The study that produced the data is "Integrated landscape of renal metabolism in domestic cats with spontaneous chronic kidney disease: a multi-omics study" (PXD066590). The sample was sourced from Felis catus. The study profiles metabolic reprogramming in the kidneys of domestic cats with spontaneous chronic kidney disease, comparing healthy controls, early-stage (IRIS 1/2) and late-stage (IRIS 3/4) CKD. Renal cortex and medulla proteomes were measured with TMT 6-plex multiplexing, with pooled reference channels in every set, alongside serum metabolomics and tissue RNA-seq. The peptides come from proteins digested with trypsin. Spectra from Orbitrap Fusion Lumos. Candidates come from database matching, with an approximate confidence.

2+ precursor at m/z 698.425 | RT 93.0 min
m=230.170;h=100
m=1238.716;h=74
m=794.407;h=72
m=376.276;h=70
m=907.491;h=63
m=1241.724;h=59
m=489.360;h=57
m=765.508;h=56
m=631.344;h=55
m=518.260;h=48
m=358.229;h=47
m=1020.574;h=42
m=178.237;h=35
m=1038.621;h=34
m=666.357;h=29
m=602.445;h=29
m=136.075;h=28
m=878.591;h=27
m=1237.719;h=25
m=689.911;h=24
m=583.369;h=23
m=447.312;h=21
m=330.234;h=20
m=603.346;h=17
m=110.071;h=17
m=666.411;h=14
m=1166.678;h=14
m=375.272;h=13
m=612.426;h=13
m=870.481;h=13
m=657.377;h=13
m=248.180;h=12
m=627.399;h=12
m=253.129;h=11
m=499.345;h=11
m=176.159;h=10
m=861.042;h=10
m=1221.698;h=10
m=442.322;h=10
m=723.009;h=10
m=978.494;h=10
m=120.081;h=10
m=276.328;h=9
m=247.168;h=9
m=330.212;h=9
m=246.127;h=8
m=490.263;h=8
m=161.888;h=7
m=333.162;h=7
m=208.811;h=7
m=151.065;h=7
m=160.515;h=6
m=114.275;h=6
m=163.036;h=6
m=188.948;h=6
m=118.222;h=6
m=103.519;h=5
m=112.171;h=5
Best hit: (tmt)-QC(cam)IYIIK(tmt)
Posterior probability: 0.99
Monoisotopic mass: 1394.8361 Da
Explained intensity: 58%
Protein match: Cubilin (CUBN, A0ABI7YTC7)
Location: 729-735
Precursor neutral mass: 1394.835 Da
Peak annotations: 376.276 is y1 | 489.360 is y2 | 602.445 is y3 | 765.508 is y4 | 878.591 is y5 | 1038.621 is y6 | 358.229 is b1 | 518.260 is b2 | 631.344 is b3 | 794.407 is b4 | 907.491 is b5 | 1020.574 is b6 | 330.234 is a1 | 490.263 is a2 | 603.346 is a3 | 689.911 is precursor-NH3^2 | 136.075 is immonium Y | 230.170 is cleaved tag